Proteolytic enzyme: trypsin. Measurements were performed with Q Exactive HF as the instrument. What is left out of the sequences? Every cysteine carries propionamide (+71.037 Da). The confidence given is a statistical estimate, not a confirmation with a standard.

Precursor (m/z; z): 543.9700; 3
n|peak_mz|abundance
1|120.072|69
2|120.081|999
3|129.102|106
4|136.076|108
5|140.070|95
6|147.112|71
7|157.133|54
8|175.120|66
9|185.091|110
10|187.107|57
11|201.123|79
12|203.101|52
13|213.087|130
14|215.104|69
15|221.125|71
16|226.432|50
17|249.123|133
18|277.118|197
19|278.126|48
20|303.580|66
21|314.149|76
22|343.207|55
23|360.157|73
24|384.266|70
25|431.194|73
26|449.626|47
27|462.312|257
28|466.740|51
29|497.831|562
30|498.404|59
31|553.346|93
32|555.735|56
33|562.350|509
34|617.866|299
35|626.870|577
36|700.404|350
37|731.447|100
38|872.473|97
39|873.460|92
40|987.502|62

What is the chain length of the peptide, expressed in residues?
The peptide is 14 residues long.

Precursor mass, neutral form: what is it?
By the relation M = (m/z − 1.00728) × 3, M is 1628.888 Da.

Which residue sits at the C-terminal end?
Arginine, written R.

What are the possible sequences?
ETFEEAGVLLLRPR 99%

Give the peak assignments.
120.08  Imm-F
175.12  y1
203.10  a2
213.09  b2-H2O
249.12  int. TF
277.12  int. FE
360.16  b3-H2O
384.27  y6++
462.31  y8++
497.83  y9++
553.35  y10-H2O++
562.35  y10++
617.87  y11-H2O++
626.87  y11++
700.40  y12++

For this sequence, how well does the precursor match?
With a calculated m/z of 543.9701, the error comes to -0.3 ppm.

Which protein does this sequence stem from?
Acyl-coenzyme A diphosphatase NUDT19 (NUDT19, A0A3Q1M899), residues 132 to 145.

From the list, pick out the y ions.
y1, y6, y8, y9, y10, y11 and y12.

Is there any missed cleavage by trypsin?
Missed sites: 0.